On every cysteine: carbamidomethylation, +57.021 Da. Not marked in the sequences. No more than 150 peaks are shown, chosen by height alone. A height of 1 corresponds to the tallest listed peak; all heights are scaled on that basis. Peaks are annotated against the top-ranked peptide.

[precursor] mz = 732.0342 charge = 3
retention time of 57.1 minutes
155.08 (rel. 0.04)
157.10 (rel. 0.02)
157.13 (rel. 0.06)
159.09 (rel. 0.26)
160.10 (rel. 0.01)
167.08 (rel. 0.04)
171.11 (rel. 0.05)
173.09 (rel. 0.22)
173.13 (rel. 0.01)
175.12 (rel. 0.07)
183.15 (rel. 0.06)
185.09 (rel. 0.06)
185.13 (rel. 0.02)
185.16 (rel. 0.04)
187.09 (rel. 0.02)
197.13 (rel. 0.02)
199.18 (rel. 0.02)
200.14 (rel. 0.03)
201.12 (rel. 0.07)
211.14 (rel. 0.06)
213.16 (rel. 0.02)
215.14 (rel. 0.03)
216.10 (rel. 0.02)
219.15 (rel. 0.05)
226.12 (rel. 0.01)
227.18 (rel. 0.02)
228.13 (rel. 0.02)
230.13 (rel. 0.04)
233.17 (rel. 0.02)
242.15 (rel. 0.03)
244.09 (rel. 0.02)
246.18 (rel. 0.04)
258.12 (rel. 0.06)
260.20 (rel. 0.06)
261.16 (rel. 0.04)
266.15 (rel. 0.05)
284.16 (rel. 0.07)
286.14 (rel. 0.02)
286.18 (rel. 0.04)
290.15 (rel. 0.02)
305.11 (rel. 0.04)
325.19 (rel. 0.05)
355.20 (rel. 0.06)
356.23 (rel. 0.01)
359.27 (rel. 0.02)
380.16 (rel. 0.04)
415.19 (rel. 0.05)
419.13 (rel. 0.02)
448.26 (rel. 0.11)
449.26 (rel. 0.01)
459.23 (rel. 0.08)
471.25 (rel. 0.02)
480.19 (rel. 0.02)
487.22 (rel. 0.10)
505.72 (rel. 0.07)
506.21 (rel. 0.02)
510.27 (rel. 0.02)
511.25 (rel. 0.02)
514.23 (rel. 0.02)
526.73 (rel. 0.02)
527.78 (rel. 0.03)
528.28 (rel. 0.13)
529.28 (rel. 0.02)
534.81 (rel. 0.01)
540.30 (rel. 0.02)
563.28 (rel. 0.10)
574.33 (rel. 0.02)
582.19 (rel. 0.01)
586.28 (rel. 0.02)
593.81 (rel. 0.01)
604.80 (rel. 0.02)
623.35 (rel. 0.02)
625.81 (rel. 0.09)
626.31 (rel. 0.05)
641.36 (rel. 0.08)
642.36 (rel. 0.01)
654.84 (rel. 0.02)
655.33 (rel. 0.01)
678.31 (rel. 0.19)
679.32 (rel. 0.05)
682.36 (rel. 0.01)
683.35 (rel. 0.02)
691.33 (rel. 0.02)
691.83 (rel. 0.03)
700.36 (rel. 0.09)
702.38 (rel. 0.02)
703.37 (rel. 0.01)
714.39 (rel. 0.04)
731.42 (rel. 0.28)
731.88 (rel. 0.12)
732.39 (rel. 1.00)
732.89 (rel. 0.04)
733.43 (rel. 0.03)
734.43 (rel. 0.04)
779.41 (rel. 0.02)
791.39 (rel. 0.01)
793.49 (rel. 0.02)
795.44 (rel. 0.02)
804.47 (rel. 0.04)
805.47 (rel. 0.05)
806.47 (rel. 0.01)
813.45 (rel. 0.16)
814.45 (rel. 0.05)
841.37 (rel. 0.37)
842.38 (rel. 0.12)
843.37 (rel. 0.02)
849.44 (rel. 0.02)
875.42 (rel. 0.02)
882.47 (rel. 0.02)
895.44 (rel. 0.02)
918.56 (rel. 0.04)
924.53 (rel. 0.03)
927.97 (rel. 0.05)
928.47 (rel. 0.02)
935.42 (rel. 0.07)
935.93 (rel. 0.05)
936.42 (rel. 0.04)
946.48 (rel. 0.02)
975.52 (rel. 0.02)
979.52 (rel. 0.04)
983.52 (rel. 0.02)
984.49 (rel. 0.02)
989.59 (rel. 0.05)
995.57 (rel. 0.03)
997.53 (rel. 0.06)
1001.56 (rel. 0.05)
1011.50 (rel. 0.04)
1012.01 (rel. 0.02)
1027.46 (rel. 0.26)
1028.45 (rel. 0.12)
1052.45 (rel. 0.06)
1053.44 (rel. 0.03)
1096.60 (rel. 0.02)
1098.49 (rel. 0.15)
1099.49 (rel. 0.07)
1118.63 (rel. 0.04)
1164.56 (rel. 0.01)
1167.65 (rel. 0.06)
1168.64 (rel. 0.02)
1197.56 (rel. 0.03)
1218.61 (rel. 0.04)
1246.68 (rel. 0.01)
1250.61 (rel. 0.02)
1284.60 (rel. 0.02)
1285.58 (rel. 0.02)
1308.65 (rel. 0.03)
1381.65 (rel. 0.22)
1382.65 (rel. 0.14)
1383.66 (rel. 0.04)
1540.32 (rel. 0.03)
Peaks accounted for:
260.20 → y2
448.26 → y4
563.28 → y5
678.31 → y6
841.37 → y7
1027.46 → y8
514.23 → y8(2+)
1098.49 → y9
1197.56 → y10
1284.60 → y11
1381.65 → y12
691.33 → y12(2+)
1011.50 → y18(2+)
173.09 → b2
286.18 → b3
700.36 → b7
813.45 → b8
997.53 → b10
1096.60 → b11
1167.65 → b12
505.72 → y8-NH3(2+)
155.08 → b2-H2O
325.19 → b4-H2O
682.36 → b7-H2O
795.44 → b8-H2O
979.52 → b10-H2O
157.10 → PS-CO internal
157.13 → AL-CO internal
167.08 → PS-H2O internal
171.11 → LG internal
183.15 → IP-CO internal
185.09 → PS internal
185.13 → AL internal
211.14 → IP internal
230.13 → AW-CO internal
242.15 → ALG internal
258.12 → AW internal
266.15 → PSV-H2O internal
284.16 → PSV internal
286.14 → LGD internal
355.20 → PSVA internal
356.23 → NKI internal
415.19 → GDNK internal
419.13 → DDGM internal
159.09 → W immonium
160.10 → W immonium 13C
449.26 → y4 13C
679.32 → y6 13C
691.83 → y12(2+) 13C
814.45 → b8 13C
842.38 → y7 13C
1028.45 → y8 13C
1099.49 → y9 13C
1168.64 → b12 13C
1382.65 → y12 13C
1383.66 → y12 13C2
Putative IDs: {"TALGDNKIPSVAWYDDGMIK": 0.99}
Modified residues: none
Calculated monoisotopic mass: 2193.0776 Da
Protein's organism: Psylliodes chrysocephalus
Neutral mass: 2193.081 Da

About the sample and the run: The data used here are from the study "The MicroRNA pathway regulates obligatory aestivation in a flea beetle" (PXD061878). organism=Psylliodes chrysocephalus. Sample details: material: whole body, adult females (pool of 4). Protein cleavage by trypsin. MS/MS on Q Exactive, fragmentation by HCD.